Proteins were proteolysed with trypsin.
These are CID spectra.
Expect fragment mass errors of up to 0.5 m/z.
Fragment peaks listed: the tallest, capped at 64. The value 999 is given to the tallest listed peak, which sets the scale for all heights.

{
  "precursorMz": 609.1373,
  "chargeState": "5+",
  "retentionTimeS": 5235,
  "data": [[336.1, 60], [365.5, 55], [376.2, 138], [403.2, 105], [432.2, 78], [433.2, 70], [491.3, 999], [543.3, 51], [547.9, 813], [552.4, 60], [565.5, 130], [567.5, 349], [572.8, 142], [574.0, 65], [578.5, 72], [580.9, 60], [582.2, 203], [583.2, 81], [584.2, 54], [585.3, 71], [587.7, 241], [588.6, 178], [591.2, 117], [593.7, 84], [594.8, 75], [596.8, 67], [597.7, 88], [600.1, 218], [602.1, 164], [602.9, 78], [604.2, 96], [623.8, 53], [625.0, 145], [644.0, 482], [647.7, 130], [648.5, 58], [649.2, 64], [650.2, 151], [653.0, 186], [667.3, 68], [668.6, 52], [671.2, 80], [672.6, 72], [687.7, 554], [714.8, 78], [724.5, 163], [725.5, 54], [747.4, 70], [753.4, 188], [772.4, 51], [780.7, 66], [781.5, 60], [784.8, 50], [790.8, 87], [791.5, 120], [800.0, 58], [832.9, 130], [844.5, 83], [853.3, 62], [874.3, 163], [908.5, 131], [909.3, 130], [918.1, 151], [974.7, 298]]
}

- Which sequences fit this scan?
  {"(tmt)-EALQINQDHPDAWSLIGNLHLAK(tmt)": 0.98}

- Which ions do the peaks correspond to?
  {"376.2": "y(1)", "491.3": "y(7)^2", "543.3": "b(3)", "547.9": "y(8)^2", "671.2": "b(4)", "918.1": "b(14)^2", "974.7": "b(15)^2"}

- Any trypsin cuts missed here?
  No missed sites.

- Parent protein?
  RNA polymerase-associated protein CTR9 homolog (Ctr9, Q62018), residues 556 to 578.